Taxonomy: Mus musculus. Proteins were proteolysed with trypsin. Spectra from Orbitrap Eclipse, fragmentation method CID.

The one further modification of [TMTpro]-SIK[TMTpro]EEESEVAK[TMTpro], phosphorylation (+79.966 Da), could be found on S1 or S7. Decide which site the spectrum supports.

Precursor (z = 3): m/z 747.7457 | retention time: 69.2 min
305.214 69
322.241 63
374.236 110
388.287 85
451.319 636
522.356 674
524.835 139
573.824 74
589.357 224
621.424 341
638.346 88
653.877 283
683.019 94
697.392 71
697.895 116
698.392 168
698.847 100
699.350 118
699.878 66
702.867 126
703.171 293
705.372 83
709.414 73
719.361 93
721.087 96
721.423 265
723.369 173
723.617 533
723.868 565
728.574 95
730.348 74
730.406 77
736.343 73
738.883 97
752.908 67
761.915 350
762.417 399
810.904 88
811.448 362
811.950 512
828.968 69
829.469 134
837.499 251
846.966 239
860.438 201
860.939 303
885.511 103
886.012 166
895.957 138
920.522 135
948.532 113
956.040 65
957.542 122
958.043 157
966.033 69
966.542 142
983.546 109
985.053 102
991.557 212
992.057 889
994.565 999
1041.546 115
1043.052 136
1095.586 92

Ion evidence (b6++ at 702.867, y5 at 837.499 and y6 at 966.542) fits S1, not S7. It is on S1, making the peptide [TMTpro]-S[Phospho]IK[TMTpro]EEESEVAK[TMTpro].

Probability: 99%
Ions assigned: 305.214: intact tag; 451.319: y1; 522.356: y2; 524.835: b4-H3PO4++; 573.824: b4++; 589.357: b5-H3PO4++; 621.424: y3; 638.346: b5++; 653.877: b6-H3PO4++; 697.392: b7-H3PO4++; 697.895: b7-H3PO4++ 13C; 698.392: b7-H3PO4++ 13C2; 702.867: b6++; 761.915: b8-H3PO4++; 762.417: b8-H3PO4++ 13C; 810.904: b8++; 811.448: b9-H3PO4++; 811.950: b9-H3PO4++ 13C; 828.968: y9++; 829.469: y9++ 13C; 837.499: y5; 846.966: b10-H3PO4++; 860.438: b9++; 860.939: b9++ 13C; 885.511: y10++; 886.012: y10++ 13C; 895.957: b10++; 948.532: y6-H2O; 966.542: y6; 1095.586: y7